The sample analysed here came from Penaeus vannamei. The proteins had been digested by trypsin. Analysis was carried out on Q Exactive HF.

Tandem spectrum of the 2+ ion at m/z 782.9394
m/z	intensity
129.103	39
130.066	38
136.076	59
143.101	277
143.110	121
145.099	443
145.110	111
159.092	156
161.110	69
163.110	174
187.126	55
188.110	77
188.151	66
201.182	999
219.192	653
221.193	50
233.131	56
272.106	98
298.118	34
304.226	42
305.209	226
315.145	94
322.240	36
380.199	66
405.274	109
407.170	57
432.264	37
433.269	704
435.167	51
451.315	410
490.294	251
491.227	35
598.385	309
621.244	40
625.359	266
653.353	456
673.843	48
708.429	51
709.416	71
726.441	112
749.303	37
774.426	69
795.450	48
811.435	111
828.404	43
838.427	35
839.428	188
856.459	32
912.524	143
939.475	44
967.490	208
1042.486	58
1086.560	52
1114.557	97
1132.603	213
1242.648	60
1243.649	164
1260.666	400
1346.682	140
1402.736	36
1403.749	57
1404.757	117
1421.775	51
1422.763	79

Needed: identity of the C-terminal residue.
K, lysine.

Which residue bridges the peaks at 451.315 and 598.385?
The gap is 147.070, which matches phenylalanine (F), residue mass 147.068.

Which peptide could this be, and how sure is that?
(+304.21)-QGYWQFK(+304.21)
Confidence: 0.99

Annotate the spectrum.
136.076 imm. Y | 159.092 imm. W | 305.209 tag ion | 315.145 int(WQ) | 405.274 a1 | 407.170 int(GYW) | 433.269 b1 | 451.315 y1 | 490.294 b2 | 598.385 y2 | 625.359 a3 | 653.353 b3 | 708.429 y3-H2O | 709.416 y3-NH3 | 726.441 y3 | 774.426 precursor-NH3 2+ | 811.435 a4 | 839.428 b4 | 912.524 y4 | 967.490 b5 | 1086.560 a6 | 1114.557 b6 | 1132.603 y6

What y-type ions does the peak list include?
y1, y2, y3, y4 and y6.

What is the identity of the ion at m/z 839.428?
The m/z 839.428 peak is b4, meaning the first 4 residues (QGYW), charge 1+.

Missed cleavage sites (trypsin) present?
Zero missed sites.